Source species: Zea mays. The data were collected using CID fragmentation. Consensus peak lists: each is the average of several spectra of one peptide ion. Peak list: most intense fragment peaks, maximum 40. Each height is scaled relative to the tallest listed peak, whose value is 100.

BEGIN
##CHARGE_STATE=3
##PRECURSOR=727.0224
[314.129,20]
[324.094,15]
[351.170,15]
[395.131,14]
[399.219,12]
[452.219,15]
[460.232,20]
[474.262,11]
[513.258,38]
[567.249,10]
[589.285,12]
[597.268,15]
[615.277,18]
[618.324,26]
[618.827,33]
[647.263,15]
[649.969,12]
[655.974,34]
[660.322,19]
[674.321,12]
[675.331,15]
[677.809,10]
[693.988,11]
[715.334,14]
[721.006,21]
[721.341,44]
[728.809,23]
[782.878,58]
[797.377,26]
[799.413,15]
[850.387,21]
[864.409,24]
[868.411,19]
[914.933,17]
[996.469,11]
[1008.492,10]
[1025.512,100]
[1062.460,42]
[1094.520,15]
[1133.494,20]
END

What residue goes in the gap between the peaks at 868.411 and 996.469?
Subtraction gives 128.058, which matches the residue mass of glutamine (Q) (128.059).

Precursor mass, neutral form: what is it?
M = (m/z − 1.00728) × 3 = 2178.045 Da.

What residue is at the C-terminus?
Arginine (R)

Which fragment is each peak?
| m/z | ion |
|---|---|
| 474.262 | y4 |
| 589.285 | y5 |
| 660.322 | y6 |
| 797.377 | y7 |
| 868.411 | y8 |
| 996.469 | y9 |
| 677.809 | y13 2+ |
| 782.878 | y15 2+ |
| 864.409 | y16 2+ |
| 914.933 | y17 2+ |
| 655.974 | y18 3+ |
| 693.988 | y19 3+ |
| 351.170 | b3 |
| 452.219 | b4 |
| 615.277 | b5 |
| 597.268 | b5-H2O |
| 1094.520 | b10-H2O |
| 721.006 | prec-H2O 3+ |
| 721.341 | prec-NH3 3+ |

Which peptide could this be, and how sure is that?
VNHTYPLSEAAQAHADLEGR (almost certain, 99%)